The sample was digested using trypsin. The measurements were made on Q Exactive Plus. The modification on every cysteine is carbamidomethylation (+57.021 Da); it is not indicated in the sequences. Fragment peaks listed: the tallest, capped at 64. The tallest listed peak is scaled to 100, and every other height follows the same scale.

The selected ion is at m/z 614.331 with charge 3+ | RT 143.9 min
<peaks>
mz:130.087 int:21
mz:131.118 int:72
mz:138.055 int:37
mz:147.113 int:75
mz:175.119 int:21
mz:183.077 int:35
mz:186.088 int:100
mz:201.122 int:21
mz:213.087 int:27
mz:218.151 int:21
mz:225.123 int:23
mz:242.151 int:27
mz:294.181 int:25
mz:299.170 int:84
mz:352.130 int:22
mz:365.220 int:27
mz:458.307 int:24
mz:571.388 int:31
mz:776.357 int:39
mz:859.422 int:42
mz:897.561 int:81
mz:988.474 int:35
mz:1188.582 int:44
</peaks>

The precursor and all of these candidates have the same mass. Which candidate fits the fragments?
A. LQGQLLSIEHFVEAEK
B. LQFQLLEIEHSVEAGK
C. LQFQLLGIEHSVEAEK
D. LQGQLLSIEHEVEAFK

Option D: LQGQLLSIEHEVEAFK. How many b and y ions match? 6 for A, 2 for B, 2 for C and 8 for D.

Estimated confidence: 0.99
Fragment matches:
147.113 y1
294.181 y2
365.220 y3
859.422 y7
988.474 y8
1188.582 y10
242.151 b2
299.170 b3
130.087 y1-NH3
225.123 b2-NH3
186.088 int. QG
201.122 int. LS